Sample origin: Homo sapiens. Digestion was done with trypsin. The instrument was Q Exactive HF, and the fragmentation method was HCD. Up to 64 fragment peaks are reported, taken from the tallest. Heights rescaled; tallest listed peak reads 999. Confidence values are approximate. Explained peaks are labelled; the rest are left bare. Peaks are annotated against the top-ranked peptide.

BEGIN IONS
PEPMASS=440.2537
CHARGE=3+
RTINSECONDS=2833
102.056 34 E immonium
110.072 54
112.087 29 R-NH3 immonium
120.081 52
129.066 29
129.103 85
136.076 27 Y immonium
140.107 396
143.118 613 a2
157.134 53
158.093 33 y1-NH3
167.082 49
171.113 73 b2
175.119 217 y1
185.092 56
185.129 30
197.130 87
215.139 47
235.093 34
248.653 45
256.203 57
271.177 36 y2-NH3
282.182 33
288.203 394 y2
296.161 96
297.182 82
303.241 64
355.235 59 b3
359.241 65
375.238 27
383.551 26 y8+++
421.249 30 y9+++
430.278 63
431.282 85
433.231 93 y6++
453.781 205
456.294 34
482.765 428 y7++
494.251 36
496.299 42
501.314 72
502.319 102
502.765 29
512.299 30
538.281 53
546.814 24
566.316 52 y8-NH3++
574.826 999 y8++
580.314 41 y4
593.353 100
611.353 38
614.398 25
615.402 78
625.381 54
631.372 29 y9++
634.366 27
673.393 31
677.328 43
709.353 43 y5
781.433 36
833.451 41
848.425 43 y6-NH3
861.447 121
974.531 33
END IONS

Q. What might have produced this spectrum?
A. GLK(prop)VREYELR [very likely]